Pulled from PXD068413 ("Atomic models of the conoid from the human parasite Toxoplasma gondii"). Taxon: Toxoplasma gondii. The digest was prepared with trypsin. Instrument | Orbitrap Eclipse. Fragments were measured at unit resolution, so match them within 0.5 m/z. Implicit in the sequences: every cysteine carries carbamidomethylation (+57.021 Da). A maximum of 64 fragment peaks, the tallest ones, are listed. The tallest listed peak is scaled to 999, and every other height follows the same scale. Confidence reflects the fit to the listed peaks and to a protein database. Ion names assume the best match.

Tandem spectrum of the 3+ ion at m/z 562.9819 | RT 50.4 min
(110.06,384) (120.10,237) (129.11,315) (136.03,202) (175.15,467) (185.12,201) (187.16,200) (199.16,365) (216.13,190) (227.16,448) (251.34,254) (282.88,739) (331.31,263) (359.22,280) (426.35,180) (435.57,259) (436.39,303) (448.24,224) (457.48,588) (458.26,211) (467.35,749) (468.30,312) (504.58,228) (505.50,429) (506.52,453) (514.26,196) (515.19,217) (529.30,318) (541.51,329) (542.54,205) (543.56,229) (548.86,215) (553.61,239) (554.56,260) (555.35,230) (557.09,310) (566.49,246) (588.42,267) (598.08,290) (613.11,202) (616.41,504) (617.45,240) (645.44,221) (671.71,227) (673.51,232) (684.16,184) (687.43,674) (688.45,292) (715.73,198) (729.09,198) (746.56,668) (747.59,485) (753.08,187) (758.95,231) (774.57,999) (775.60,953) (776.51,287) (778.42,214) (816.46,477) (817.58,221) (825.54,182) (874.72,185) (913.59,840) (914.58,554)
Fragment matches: b7+ at 774.57 | y9+ at 913.59 | b4+ at 467.35 | b5++ at 282.88 | y7+ at 687.43 | y9++ at 457.48 | y9+ isotope at 914.58 | y6+ at 616.41 | y8+ at 816.46 | y1+ at 175.15 | y5+ at 529.30 | a1+ at 129.11 | b4+ isotope at 468.30 | parent-H2O+++ at 557.09 | b8++ at 436.39 | y7+ isotope at 688.45 | y3+ at 359.22 | b6++ at 331.31 | y6+ isotope at 617.45 | y8+ isotope at 817.58
Rank 1: RPNVPPLPEASGLPSR
Certainty: 99%
PTMs: none | Chemical formula: C74H123N23O22 | Intensity explained: 44% | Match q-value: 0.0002 | Taxon: Toxoplasma gondii | Precursor neutral mass: 1685.924 Da | Residues the ladder does not order: R1-V4, G12-L13, P14-S15